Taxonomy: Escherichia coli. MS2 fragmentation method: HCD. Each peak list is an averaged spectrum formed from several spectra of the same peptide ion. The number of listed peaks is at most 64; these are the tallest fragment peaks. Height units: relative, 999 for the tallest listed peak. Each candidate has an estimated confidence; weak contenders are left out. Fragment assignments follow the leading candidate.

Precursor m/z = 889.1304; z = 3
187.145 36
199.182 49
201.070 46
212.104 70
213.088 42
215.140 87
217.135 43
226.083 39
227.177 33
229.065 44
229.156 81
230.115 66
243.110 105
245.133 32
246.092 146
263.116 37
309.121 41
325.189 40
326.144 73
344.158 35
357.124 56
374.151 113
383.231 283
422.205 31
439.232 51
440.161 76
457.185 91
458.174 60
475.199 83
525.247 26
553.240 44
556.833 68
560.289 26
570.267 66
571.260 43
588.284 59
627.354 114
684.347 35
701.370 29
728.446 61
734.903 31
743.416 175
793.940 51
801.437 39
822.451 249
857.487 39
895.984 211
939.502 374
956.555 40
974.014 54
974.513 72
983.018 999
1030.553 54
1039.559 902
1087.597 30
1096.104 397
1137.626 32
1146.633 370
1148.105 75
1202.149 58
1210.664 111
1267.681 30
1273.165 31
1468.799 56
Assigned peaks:
187.145  TL-28 internal
199.182  LL-28 internal
212.104  QT-18 internal
215.140  TL internal
217.135  PF-28 internal
227.177  LL internal
229.065  b2-17
230.115  QT internal
243.110  NQ internal
245.133  PF internal
246.092  b2
326.144  NQT-18 internal
344.158  NQT internal
357.124  b3-17
374.151  b3
457.185  b4-18
458.174  b4-17
475.199  b4
556.833  y10(2+)
560.289  a5
570.267  b5-18
571.260  b5-17
588.284  b5
684.347  b6-17
701.370  b6
728.446  y7
734.903  y13-17(2+)
743.416  y13(2+)
793.940  y14(2+)
822.451  y15(2+)
857.487  y8
895.984  y16(2+)
939.502  y17(2+)
956.555  y9
974.014  y18-18(2+)
974.513  y18-17(2+)
983.018  y18(2+)
1030.553  y19-18(2+)
1039.559  y19(2+)
1087.597  y20-17(2+)
1096.104  y20(2+)
1137.626  y21-18(2+)
1146.633  y21(2+)
1202.149  y22-17(2+)
1210.664  y22(2+)
1267.681  y23(2+)
1468.799  y13-17
Ranked matches:
  MNQTLLSSFGTPFERVENALAALR 0.99
Monoisotopic mass: 2664.3694 Da
Backbone bonds with an ion: 15 of 23
Taxon: Escherichia coli